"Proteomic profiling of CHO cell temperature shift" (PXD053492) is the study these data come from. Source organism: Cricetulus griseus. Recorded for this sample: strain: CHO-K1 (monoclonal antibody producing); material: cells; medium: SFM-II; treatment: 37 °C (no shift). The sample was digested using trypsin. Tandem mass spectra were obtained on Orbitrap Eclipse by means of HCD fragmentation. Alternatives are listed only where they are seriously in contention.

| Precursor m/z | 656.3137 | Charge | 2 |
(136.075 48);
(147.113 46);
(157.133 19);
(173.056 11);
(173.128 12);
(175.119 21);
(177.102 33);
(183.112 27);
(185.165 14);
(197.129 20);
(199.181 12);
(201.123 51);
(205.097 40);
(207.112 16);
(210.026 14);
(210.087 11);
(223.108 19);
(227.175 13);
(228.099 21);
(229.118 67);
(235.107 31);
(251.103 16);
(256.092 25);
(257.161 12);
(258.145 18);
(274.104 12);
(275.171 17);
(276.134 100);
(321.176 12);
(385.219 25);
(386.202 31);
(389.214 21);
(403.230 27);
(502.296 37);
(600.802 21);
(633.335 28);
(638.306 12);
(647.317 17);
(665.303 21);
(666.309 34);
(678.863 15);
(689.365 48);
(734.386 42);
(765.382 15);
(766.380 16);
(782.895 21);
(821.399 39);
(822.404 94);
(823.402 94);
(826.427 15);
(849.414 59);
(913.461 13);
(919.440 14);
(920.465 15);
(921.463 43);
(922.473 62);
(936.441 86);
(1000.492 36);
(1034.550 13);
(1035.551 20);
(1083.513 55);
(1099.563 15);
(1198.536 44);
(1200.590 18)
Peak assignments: y1 (147.113) | a2 (201.123) | b2 (229.118) | y2-18 (257.161) | y2-17 (258.145) | y2 (275.171) | y3-18 (385.219) | y3-17 (386.202) | y3 (403.230) | y4 (502.296) | y5 (633.335) | parent-18^2 (647.317) | y6 (734.386) | y7 (849.414) | y8 (936.441) | y9 (1083.513) | y10 (1198.536)
Shortlist:
  LDFSDTMVQQK: very strong, 99%
Modifications: none; Backbone bonds with an ion: 10 of 10; Observed mass: 1310.613 Da; Residues whose order the peaks leave open: none
Apparently also in the isolation window: GFALVGVGSEASSK, 2+, precursor 654.84. Ions: b2 (205.097) | b3 (276.134) | y3 (321.176) | y9 (821.399) | y10 (920.465)